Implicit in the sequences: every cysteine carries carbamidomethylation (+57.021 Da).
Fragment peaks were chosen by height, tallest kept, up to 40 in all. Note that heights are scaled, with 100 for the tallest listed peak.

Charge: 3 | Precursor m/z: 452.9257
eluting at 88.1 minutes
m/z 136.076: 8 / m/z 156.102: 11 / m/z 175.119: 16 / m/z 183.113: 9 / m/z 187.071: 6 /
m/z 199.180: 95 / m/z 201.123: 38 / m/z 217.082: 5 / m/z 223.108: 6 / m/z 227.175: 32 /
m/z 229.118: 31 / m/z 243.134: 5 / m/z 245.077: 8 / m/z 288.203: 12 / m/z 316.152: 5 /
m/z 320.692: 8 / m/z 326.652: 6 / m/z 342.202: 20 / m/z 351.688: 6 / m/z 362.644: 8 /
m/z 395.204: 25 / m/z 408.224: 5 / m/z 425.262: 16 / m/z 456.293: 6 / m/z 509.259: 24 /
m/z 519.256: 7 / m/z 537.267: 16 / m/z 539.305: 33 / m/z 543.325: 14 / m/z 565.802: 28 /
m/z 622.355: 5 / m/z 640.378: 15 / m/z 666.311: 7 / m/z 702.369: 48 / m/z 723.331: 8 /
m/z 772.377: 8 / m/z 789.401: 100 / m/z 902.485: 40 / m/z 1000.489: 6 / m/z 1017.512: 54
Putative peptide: ILLDLSYNHLR
P(correct): 0.99
Modifications: none | Monoisotopic mass: 1355.7561 Da | Share of listed intensity explained: 82% | Cleavages seen: 9 of 10 | Source protein: Fibromodulin (FMOD, Q06828) | Protein positions: 226-236 | Species: Homo sapiens | Neutral mass: 1355.755 Da
Assigned peaks: 175.119 y1, 288.203 y2, 425.262 y3, 539.305 y4, 702.369 y5, 351.688 y5++, 789.401 y6, 395.204 y6++, 902.485 y7, 1017.512 y8, 509.259 y8++, 565.802 y9++, 227.175 b2, 772.377 y6-NH3, 1000.489 y8-NH3, 199.180 a2, 183.113 internal-LS-H2O, 201.123 internal-LS, 229.118 internal-LD, 316.152 internal-DLS, 342.202 internal-LLD, 136.076 imm Y

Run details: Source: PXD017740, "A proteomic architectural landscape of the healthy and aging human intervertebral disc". The sample was prepared from Homo sapiens. Spatial proteomics of human lumbar intervertebral discs from a young and an aged cadaver, sampling 11 locations (outer and inner annulus fibrosus, nucleus pulposus and transition zone) across three disc levels to build a reference proteome and describe age-related changes. Sample conditions: material: intervertebral disc; extract: 4M guanidine hydrochloride extract, tryptic peptides; fraction: high pH reversed-phase fraction 2. Proteolysis: trypsin. Acquired on Orbitrap Fusion Lumos with HCD.